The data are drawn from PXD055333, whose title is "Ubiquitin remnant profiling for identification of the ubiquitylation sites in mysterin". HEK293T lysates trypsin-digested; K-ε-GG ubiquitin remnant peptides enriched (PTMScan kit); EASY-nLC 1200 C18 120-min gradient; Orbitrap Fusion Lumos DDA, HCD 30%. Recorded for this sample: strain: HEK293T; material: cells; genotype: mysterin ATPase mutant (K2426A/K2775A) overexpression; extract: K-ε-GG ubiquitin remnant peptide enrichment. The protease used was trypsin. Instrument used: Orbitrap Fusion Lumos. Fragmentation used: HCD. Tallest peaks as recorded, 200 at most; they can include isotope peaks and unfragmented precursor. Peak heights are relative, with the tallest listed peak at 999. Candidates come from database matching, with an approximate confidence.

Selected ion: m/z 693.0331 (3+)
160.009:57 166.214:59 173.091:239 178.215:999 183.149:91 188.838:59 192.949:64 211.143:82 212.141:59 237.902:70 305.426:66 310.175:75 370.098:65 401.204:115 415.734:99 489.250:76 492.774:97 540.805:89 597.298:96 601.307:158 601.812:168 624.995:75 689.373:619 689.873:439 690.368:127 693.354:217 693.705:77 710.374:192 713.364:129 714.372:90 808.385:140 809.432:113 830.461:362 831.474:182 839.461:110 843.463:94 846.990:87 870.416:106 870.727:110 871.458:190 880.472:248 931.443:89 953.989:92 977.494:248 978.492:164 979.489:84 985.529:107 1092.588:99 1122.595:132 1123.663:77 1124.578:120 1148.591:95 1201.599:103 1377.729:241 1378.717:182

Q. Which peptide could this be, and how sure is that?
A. TALDLADPSAK[GG]AVLTGEYK
Certainty: confident
Lower-ranked matches: none in contention

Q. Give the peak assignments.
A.
173.091	b2
310.175	y2
401.204	b4
597.298	y5
689.373	y12(2+)
689.873	y12(2+) 13C
710.374	y6
809.432	y7
880.472	y8
1122.595	y9
1377.729	y12

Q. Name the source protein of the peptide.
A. Poly [ADP-ribose] polymerase tankyrase-2 (TNKS2, Q9H2K2), residues 159 to 177.